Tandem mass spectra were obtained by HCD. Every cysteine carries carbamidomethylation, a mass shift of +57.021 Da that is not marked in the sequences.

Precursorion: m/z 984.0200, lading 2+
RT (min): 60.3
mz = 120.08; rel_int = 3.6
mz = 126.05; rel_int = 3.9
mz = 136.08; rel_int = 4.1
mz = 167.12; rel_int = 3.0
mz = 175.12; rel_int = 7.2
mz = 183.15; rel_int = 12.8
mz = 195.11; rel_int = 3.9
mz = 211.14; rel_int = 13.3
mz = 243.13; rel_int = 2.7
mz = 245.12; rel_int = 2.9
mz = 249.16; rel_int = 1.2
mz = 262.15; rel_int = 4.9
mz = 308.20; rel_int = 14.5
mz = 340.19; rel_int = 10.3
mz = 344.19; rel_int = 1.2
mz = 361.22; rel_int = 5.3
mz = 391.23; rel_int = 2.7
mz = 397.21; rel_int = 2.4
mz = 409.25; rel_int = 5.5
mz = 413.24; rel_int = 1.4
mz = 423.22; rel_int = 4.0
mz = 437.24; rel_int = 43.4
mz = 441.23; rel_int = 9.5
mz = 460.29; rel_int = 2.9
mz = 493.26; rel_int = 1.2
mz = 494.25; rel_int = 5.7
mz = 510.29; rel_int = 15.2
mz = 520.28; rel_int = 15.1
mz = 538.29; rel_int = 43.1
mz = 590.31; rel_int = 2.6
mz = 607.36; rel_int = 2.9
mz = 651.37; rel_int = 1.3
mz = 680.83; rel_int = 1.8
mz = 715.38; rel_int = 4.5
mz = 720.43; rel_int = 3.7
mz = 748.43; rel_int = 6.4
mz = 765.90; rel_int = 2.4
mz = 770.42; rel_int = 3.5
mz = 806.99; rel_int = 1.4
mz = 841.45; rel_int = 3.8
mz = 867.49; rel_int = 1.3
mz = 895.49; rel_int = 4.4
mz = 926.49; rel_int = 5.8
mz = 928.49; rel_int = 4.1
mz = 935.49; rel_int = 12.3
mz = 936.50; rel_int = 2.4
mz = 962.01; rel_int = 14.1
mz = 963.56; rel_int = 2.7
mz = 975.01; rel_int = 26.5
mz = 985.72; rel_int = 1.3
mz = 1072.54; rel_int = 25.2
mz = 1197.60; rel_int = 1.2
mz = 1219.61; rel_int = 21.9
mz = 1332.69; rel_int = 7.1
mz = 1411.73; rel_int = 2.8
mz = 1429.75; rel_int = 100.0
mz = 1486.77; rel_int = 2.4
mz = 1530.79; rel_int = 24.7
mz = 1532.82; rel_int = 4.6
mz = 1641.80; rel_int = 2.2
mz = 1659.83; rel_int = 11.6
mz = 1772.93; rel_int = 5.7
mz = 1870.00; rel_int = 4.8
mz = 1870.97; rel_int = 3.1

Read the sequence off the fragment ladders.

Given a precursor m/z of 984.0200 and a charge of 2+, the neutral mass equals 1966.025 Da.

y ladder, read from the C-terminal end, beginning with water plus a proton (19.018):
y1 175.12: +156.10 = R
y2 262.15: +87.03 = S
y3 361.22: +99.07 = V
y4 460.29: +99.07 = V
y5 607.36: +147.07 = F
y6 770.42: +163.06 = Y
y7 841.45: +71.03 = A
y8 928.49: +87.04 = S
y10 1072.54: +144.05 = a gap that may be G + S (this step gives no order)
y11 1219.61: +147.07 = F
y12 1332.69: +113.08 = L/I
y13 1429.75: +97.06 = P
y14 1530.79: +101.04 = T
y15 1659.83: +129.04 = E
y16 1772.93: +113.10 = L/I
Whole peptide (MH+) minus the last y ion: 194.10 = possibly P + P

b series from the N-terminal end, starting value H+ (1.007):
b2 195.11: +194.10 = possibly P + P
b3 308.20: +113.09 = L/I
b4 437.24: +129.04 = E
b5 538.29: +101.05 = T
b7 748.43: +210.14 = a gap that may be L/I + P (this step gives no order)
b8 895.49: +147.06 = F

Putting the steps together: [194.10]LETPLF[144.05]SAYFVVSR. This is not a full sequence. Read L as L or I.

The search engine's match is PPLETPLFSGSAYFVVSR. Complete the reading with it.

194.10 Da is PP, whose residues add up to 194.106.
144.05 Da is SG, whose residues add up to 144.053.
The whole peptide comes to 1966.020 Da, against 1966.025 measured.

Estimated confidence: 99%
Fragment ions: {"F immonium": 120.08, "Y immonium": 136.08, "a(2)": 167.12, "y(1)": 175.12, "int(PL-CO)": 183.15, "b(2)": 195.11, "int(PL)": 211.14, "int(LE)": 243.13, "y(2)-NH3": 245.12, "y(2)": 262.15, "b(3)": 308.20, "int(PLE)": 340.19, "y(3)-NH3": 344.19, "y(3)": 361.22, "a(4)": 409.25, "b(4)": 437.24, "int(PLET)": 441.23, "y(4)": 460.29, "y(9)++": 493.26, "a(5)": 510.29, "b(5)-H2O": 520.28, "b(5)": 538.29, "y(5)": 607.36, "int(PLETPL)": 651.37, "y(13)++": 715.38, "a(7)": 720.43, "b(7)": 748.43, "y(14)++": 765.90, "y(6)": 770.42, "y(7)": 841.45, "a(8)": 867.49, "b(8)": 895.49, "y(17)-H2O++": 926.49, "y(8)": 928.49, "y(17)++": 935.49, "precursor-H2O++": 975.01, "y(10)": 1072.54, "y(11)": 1219.61, "y(12)": 1332.69, "y(13)-H2O": 1411.73, "y(13)": 1429.75, "y(14)": 1530.79, "y(15)": 1659.83, "y(16)": 1772.93}